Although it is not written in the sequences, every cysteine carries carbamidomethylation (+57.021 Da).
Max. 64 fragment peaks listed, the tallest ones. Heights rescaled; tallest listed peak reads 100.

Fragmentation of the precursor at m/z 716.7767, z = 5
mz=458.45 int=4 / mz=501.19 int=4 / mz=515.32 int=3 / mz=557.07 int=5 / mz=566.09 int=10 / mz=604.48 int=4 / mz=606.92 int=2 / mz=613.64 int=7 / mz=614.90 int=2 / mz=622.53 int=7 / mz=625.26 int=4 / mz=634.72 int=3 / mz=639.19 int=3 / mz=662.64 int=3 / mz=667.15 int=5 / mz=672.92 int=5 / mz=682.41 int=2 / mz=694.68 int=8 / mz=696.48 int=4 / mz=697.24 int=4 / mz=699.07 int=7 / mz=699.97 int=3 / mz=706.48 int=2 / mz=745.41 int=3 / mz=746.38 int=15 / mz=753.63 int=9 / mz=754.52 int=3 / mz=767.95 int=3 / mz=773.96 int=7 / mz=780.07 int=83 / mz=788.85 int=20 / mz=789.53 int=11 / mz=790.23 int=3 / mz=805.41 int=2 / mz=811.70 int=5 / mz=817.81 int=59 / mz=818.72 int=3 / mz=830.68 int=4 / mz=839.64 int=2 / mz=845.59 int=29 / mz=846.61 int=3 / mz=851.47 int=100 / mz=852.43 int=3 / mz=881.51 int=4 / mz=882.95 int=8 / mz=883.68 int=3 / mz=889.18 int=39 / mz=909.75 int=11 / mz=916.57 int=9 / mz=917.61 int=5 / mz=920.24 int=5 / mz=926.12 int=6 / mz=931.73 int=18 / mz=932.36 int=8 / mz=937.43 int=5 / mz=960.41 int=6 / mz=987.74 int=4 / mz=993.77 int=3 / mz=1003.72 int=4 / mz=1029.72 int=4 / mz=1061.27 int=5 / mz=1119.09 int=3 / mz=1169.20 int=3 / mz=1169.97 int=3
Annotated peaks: {"566.09": "b10^2", "604.48": "b5", "746.38": "y21^3", "753.63": "y13^2", "780.07": "y22^3", "817.81": "y23^3", "845.59": "y15^2 or y24-H2O^3", "851.47": "y24^3", "889.18": "y25^3", "909.75": "y17^2", "916.57": "b8", "917.61": "b8 13C", "931.73": "y8", "1003.72": "y19^2", "1029.72": "b9"}
Best hit: MKDTQLAQITLTDDSTGAIANPIHLSTAYKHPK 0.90
Molecular formula: C156H255N43O51S; Calculated monoisotopic mass: 3578.8403 Da; Error: +1.9 ppm; Intensity explained: 64%; Bonds covered: 10 of 32; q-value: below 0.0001; From protein: homocysteine desulfhydrase (NWMN_0351, A0A0H3KEB2); Protein positions: 1-33; Species: Staphylococcus aureus

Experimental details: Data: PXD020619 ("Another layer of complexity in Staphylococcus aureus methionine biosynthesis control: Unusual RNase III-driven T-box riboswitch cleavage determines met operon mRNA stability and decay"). Species of origin: Staphylococcus aureus subsp. aureus str. Newman. For digestion, trypsin was used. Tandem mass spectra were obtained by CID. Expect fragment mass errors of up to 0.5 m/z.